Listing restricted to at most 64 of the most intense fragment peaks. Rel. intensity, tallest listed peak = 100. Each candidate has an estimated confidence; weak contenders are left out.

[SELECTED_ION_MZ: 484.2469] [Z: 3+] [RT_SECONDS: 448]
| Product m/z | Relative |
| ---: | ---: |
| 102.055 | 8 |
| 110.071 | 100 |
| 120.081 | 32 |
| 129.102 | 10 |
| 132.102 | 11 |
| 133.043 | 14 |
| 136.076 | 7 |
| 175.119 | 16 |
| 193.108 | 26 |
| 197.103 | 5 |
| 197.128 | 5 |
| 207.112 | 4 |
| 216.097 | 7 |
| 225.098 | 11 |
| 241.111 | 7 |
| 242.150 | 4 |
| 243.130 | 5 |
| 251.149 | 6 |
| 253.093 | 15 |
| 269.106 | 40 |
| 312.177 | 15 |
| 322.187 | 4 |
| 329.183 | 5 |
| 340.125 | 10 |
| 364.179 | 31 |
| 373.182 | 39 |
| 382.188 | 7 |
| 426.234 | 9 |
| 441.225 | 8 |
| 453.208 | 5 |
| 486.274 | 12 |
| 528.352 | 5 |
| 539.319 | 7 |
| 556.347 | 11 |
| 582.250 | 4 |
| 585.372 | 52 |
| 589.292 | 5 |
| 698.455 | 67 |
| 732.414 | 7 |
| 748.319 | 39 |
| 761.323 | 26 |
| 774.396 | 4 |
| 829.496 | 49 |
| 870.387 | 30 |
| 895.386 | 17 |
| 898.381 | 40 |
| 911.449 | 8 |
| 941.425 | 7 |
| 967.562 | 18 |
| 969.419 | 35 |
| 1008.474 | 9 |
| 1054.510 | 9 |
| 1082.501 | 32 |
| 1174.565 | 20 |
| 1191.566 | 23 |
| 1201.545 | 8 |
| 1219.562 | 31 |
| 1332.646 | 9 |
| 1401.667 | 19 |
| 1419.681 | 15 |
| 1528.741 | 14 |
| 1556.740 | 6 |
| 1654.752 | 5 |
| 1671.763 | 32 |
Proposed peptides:
#1 KVTNLFC[Carbamidomethyl]FEHR [confident, 99%]
Modifications: carbamidomethylation on C7
Share of listed intensity explained: 26%
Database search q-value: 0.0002
Stretches of unproven order: K1-N4, C7-F8
Assignments: H immonium (110.071), y5 (748.319), F immonium (120.081), y6 (895.386), y1 (175.119), y2 (312.177), C(cam) immonium (133.043), b5 (556.347), b4-NH3 (426.234), y7 (1008.474), y3 (441.225), E immonium (102.055), b5-NH3 (539.319), internal-TNL (329.183), a5 (528.352)
Probable co-eluting peptide: RTDLC[Carbamidomethyl]DHALHISHDEL (4+, m/z 483.73): y1 (132.102), b3 (373.182), b6 (761.323), b7 (898.381), b8 (969.419), b9 (1082.501), b10 (1219.562), b11 (1332.646), b12 (1419.681), b13 (1556.740), b14 (1671.763)

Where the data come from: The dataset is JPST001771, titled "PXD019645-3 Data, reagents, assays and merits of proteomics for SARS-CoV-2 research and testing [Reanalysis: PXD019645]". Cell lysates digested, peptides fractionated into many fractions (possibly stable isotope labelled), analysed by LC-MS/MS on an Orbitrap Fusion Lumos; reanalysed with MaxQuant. Conditions of this sample: material: cells. Digestion enzyme: trypsin. Analysis was carried out on Orbitrap Fusion Lumos.